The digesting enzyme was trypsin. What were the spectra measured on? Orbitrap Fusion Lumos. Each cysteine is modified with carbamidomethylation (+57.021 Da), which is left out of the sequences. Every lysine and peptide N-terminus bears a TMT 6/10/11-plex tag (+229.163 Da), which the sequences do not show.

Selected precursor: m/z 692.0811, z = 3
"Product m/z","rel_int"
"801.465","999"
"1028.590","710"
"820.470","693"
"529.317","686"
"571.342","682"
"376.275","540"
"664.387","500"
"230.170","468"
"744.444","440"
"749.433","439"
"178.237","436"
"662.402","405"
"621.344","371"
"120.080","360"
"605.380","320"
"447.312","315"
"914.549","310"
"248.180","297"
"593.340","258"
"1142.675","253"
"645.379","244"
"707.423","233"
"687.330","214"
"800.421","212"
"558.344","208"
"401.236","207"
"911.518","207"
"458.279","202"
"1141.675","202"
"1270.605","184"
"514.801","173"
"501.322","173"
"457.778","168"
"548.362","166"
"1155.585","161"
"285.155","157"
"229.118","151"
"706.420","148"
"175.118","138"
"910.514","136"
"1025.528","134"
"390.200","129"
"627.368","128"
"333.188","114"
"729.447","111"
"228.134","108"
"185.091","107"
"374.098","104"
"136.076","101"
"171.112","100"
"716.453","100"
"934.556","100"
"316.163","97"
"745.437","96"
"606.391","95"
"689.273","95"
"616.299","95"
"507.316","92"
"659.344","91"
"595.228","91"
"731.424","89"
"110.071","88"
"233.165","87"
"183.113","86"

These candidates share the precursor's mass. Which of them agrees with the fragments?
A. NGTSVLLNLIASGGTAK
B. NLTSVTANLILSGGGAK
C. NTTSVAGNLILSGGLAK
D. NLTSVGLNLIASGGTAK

Choice D (NLTSVGLNLIASGGTAK).

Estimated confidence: secure, 99%
Identified fragments: y1 at 376.275, y2 at 447.312, y3 at 548.362, y4 at 605.380, y5 at 662.402, y6 at 749.433, y7 at 820.470, b3 at 558.344, b4 at 645.379, b5 at 744.444, b6 at 801.465, b7 at 914.549, b8 at 1028.590, b9 at 1141.675, y6-H2O at 731.424, y8-H2O++ at 458.279, y10-H2O at 1142.675, y13-H2O++ at 706.420, b4-H2O at 627.368, a5 at 716.453, internal GL at 171.112, internal LN at 228.134, internal GLN at 285.155, internal LTSV at 401.236, whole tag at 230.170